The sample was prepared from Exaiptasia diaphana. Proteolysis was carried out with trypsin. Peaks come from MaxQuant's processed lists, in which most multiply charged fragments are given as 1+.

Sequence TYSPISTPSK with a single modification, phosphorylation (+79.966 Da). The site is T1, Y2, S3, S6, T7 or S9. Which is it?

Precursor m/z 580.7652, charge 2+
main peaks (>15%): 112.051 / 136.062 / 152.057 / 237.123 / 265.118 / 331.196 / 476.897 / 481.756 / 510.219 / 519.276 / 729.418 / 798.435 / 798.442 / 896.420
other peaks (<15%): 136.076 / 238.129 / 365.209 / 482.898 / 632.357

Localized to S3: TYS[+79.9663]PISTPSK. b2 at 265.118 and y8 at 896.420 can be matched with the modification on S3, but not with it on Y2. Localization to S3 is in line with b2 at 265.118 and y8 at 896.420; localization to T1 is not. When tested against y5 at 519.276, y6 at 632.357 and y7 at 729.418, the placement at S3 holds and the placement at S6 does not.

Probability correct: 0.99
Ion assignments: y3 at 331.196 | y5 at 519.276 | y6 at 632.357 | y7 at 729.418 | y7(2+) at 365.209 | y8 at 896.420 | b2 at 265.118 | y8-H3PO4 at 798.435 | a2 at 237.123 | Imm-Y at 136.076